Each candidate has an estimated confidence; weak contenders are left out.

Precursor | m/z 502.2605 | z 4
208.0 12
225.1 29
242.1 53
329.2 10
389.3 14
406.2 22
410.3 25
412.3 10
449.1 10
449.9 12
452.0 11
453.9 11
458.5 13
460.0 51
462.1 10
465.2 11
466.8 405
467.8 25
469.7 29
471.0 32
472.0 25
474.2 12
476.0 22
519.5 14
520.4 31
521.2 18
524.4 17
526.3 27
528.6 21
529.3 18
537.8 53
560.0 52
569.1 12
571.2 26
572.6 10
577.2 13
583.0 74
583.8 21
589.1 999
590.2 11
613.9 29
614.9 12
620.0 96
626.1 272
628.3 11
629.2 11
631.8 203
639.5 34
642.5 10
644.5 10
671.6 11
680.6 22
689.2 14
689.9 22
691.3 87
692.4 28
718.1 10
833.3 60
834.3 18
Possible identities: {"LQSTGNKTEDLKGIDC[Carbamidomethyl]VK": 0.99}
Chemical formula: C83H144N24O31S
Error: -1.1 ppm
Backbone bonds with an ion: 7 of 17
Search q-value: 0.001
Source protein: Zinc finger RNA-binding protein (Zfr, O88532)
Position in protein: 510-527
Organism: Mus musculus
Observed mass: 2005.013 Da
Interpreted peaks:
mz,ion
406.2,y3 +C[Carbamidomethyl]VK
691.3,y6 +GID
410.3,y7++ +K
466.8,y8++ +L
639.5,y11++ +TED
631.8,y17+++
242.1,b2 +LQ
537.8,b10++
225.1,b2-NH3
589.1,y10++ or y16+++
626.1,y17-H2O+++ or y17-NH3+++
692.4,y6 M+1

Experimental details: Species in the dataset: Mus musculus and Rattus norvegicus. Digestion protease: trypsin. Fragment tolerance: 0.5 m/z.